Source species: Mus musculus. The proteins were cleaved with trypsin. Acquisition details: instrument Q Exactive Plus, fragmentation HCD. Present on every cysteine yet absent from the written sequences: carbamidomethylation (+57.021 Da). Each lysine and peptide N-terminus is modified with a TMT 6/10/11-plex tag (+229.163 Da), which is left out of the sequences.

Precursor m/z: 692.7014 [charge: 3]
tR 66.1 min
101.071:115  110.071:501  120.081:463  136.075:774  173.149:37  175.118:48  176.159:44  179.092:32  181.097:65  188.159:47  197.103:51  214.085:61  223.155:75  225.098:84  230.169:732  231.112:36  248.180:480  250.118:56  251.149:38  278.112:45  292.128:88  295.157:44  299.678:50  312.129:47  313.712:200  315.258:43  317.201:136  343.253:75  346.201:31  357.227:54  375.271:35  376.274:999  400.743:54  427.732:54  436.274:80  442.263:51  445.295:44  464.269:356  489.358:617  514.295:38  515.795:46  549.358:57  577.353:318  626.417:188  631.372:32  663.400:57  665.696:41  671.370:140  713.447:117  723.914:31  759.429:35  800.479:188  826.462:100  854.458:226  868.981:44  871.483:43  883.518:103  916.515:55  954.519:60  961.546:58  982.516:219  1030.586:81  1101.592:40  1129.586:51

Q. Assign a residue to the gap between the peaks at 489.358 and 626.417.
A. The difference is 137.059, which corresponds to histidine (H), residue mass 137.059.

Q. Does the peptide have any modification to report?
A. Yes, as follows: oxidation on M8.

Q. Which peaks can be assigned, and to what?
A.
m/z 376.274: y1
m/z 136.075: immonium Y
m/z 230.169: whole tag
m/z 489.358: y2
m/z 110.071: immonium H
m/z 120.081: immonium F
m/z 464.269: b2
m/z 577.353: b3
m/z 854.458: b5
m/z 982.516: b6
m/z 313.712: y3^2+
m/z 626.417: y3
m/z 800.479: y5
m/z 671.370: prec-CH4SO^3+
m/z 317.201: b1
m/z 713.447: y4
m/z 101.071: immonium Q
m/z 883.518: y6-CH4SO
m/z 826.462: a5
m/z 292.128: int. YQ
m/z 225.098: int. SH
m/z 1030.586: y7-CH4SO
m/z 436.274: a2
m/z 223.155: int. HI-CO
m/z 954.519: a6
m/z 549.358: a3
m/z 250.118: int. NY-CO
m/z 400.743: y5^2+
m/z 357.227: y4^2+
m/z 1129.586: b7
m/z 197.103: int. SH-CO
m/z 312.129: int. SSH
m/z 278.112: int. NY
m/z 1101.592: a7
m/z 251.149: int. HI

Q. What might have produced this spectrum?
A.
1) SFINYQFM[Oxidation]SSHIK: very high